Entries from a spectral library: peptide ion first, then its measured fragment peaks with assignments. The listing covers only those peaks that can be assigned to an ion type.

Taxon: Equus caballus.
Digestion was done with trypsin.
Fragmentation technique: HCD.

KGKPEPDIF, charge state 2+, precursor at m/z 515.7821
166.086 83 y1
186.124 14 b2
279.173 16 y2
314.219 32 b3
326.172 27 internal PDI
368.187 69 b7-NH3++
376.701 49 b7++
412.220 10 internal GKPE
439.184 27 internal PEPD
491.252 11 y4
523.291 13 b5-NH3
540.314 37 b5
552.267 8 internal PEPDI
717.352 9 y6
734.388 11 b7-H2O
735.373 17 b7-NH3
752.395 100 b7
837.483 12 a8
865.478 29 b8
902.462 9 y8
Probability correct: 98%

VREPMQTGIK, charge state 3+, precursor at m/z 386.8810
147.113 90 y1
159.077 7 internal TG
239.150 40 b2-NH3
241.639 21 b4++
256.177 29 b2
260.197 33 y2
317.219 23 y3
357.224 27 a3
383.203 22 internal REP
385.219 64 b3
418.266 34 y4
482.272 100 b4
528.316 16 y5-H2O
529.298 39 y5-NH3
546.328 14 y5
585.316 32 a5
613.312 32 b5
Probability correct: 99%

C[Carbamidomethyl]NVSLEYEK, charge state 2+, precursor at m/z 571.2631
147.113 100 y1
258.054 40 b2-NH3
258.145 60 y2-H2O
275.080 91 b2
276.156 18 y2
301.150 13 internal NVS
330.166 17 internal SLE
374.150 15 b3
439.217 53 y3
568.262 29 y4
681.343 30 y5
768.377 79 y6
867.442 33 y7
Probability correct: 99%